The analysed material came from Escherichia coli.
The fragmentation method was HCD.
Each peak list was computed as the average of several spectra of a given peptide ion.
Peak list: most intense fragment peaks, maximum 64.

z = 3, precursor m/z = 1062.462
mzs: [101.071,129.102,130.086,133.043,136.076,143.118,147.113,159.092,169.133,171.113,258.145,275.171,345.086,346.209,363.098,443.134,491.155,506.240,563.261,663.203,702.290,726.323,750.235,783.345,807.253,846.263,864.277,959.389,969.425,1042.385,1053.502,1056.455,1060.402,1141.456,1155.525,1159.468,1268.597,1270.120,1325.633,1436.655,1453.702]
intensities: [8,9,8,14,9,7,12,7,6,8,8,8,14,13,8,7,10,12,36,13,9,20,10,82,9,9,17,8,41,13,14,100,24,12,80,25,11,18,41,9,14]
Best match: DSC[+57.0215]QGDSGGPVVC[+57.0215]N[+0.9840]GQLQGIVSWGYGC[+57.0215]AQK
Confidence: almost certain, 99%
Runners-up: none in contention
Mods: carbamidomethylation on C3, carbamidomethylation on C13, deamidation on N14 and carbamidomethylation on C27; Molecular formula: C131H201N39O48S3; Calculated monoisotopic mass: 3184.3648 Da; Matched intensity: 91%; Bond coverage: 20 of 29; Stretches of unproven order: D1-C3, G5-D6, P10-V11, C13-L17, G19-I20
Annotation: {"101.071": "imm Q", "129.102": "y1-18", "130.086": "y1-17", "133.043": "imm C(cam)", "136.076": "imm Y", "143.118": "internal-GI-28", "147.113": "y1", "159.092": "imm W", "171.113": "internal-GI", "258.145": "y2-17", "275.171": "y2", "345.086": "b3-18", "346.209": "y3", "363.098": "b3", "491.155": "b4", "506.240": "y4", "563.261": "y5", "663.203": "b6", "726.323": "y6", "750.235": "b7", "783.345": "y7", "807.253": "b8", "846.263": "b9-18", "864.277": "b9", "969.425": "y8", "1042.385": "b11-18", "1056.455": "y9", "1060.402": "b11", "1141.456": "b12-18", "1155.525": "y10", "1159.468": "b12", "1325.633": "y12", "1436.655": "y13-17", "1453.702": "y13"}